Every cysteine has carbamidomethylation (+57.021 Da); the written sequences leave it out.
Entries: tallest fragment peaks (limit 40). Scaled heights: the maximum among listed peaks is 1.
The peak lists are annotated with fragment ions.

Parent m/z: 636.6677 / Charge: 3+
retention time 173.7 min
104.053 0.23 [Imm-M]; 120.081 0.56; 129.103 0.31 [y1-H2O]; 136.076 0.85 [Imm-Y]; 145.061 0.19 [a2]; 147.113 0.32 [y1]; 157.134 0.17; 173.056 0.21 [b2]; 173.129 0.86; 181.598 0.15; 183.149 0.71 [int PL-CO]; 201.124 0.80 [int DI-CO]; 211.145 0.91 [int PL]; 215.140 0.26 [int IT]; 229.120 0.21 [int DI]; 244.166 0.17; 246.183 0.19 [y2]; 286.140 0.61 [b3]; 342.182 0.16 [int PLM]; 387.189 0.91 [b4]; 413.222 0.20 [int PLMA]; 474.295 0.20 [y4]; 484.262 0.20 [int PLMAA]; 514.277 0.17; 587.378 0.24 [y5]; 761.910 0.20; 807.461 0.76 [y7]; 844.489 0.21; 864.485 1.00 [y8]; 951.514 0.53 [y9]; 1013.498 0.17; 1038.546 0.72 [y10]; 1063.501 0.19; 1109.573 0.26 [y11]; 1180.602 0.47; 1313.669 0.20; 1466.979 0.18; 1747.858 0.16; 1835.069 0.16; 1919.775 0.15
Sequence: GDITPLMAASSGGYLDIVK (99%)
PTMs: none | Molecular formula: C84H138N20O28S | Monoisotopic mass: 1906.9710 Da | Intensity explained: 72% | Bonds covered: 12 of 18 | Order not shown by the fragments: G1-D2, P5-A8, G13-Y14, D16-I17

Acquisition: The sample was taken from Homo sapiens. Recorded for this sample: strain: HMEC; material: cell line. Digestion of the proteins employed trypsin. Fragmentation method: HCD.